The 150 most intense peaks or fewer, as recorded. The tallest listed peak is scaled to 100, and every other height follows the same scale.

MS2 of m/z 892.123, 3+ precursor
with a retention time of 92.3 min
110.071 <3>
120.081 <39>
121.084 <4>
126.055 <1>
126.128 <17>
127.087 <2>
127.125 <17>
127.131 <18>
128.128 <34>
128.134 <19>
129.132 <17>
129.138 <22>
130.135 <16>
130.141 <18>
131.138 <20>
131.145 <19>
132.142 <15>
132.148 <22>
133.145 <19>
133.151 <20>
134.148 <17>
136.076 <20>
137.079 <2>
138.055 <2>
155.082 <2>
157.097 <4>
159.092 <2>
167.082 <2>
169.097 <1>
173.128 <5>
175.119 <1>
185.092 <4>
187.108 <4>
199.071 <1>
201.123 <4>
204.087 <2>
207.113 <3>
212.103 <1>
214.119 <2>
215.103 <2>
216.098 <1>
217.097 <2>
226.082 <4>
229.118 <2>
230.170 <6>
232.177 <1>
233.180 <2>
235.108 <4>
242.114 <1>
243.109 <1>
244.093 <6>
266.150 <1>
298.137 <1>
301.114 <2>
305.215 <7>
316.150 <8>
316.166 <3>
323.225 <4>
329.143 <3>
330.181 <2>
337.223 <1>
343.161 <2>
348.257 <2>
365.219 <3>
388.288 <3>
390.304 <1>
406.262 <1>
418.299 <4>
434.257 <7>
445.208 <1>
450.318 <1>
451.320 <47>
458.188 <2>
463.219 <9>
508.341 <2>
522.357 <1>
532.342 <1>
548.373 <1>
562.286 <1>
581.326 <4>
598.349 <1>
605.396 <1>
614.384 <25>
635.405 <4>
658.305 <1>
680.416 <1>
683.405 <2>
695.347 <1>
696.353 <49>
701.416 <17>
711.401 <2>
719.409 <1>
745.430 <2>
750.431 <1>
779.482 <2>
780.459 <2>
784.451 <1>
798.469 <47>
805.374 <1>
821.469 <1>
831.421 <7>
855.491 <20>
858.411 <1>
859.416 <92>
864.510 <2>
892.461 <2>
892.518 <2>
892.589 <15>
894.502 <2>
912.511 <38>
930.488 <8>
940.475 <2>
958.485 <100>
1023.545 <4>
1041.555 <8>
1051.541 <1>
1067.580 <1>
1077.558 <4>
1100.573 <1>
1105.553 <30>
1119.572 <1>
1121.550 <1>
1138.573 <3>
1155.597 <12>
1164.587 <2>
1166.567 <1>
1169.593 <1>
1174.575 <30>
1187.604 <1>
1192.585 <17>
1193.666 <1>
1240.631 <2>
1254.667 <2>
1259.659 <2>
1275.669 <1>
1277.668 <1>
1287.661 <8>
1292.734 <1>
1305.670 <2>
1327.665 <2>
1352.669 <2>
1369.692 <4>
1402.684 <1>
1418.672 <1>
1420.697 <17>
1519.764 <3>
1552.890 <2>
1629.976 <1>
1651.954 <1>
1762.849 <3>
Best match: [TMTpro]-EFDYVFSIDVNEGGPSYK[TMTpro], probability 99%
PTMs: a TMTpro tag on the N-terminus and a TMTpro tag on K18
Chemical formula: C111[13C]14H182N22[15N]4O38
Calculated mass: 2673.3459 Da
Intensity explained: 89%
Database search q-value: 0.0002
Organism: Rattus norvegicus
Neutral mass: 2673.347 Da
Order not fixed by the main ion series: none
Identified fragments: Imm-F 120.081, Imm-F M+1 121.084, reporter 126.128, int(GP-CO) 127.087, reporter 127.125, reporter 127.131, reporter 128.128, reporter 128.134, reporter 129.132, reporter 129.138, reporter 130.135, reporter 130.141, reporter 131.138, reporter 131.145, reporter 132.142, reporter 132.148, reporter 133.145, reporter 133.151, reporter 134.148, Imm-Y 136.076, Imm-Y M+1 137.079, int(GP) 155.082, int(PS-CO) 157.097, int(PS-H2O) 167.082, int(SI-CO) 173.128, int(PS) 185.092, int(DV-CO) 187.108, int(SI) 201.123, int(FS-CO) 207.113, int(GGP) 212.103, int(VN) 214.119, int(DV) 215.103, int(NE-CO) 216.098, int(FS-H2O) 217.097, int(NE-H2O) 226.082, int(ID) 229.118, int(FS) 235.108, int(GPS) 242.114, int(NE) 244.093, int(NEG) 301.114, intact tag 305.215, int(SID) 316.150, int(DVN) 329.143, int(VNE) 343.161, a1 406.262, b1 434.257, y1 451.320, int(DVNE) 458.188, int(FSID) 463.219, b2 581.326, y2 614.384, y3-H2O 683.405, b3 696.353, y3 701.416, y4-H2O 780.459, y4 798.469, a4 831.421, y5 855.491, b4 859.416, y6-H2O 894.502, y6 912.511, a5 930.488, b5-H2O 940.475, b5 958.485, y7-H2O 1023.545, y7 1041.555, a6 1077.558, b6 1105.553, y8-NH3 1138.573, y8 1155.597, a7 1164.587, b7-H2O 1174.575, b7 1192.585, y9 1254.667, a8 1277.668, b8-H2O 1287.661, b8 1305.670, y10-NH3 1352.669, y10 1369.692, b9-H2O 1402.684, b9 1420.697, b10 1519.764, b12 1762.849

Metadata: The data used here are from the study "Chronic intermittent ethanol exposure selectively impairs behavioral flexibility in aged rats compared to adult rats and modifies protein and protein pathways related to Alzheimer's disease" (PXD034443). The sample under study is from Rattus norvegicus. Experimental condition: material: hippocampus; time: young adult (8 weeks old at start); tmt mix: ethanol gavage and water gavage rats; fraction: 23. The protease here was trypsin. Source instrument: Q Exactive HF.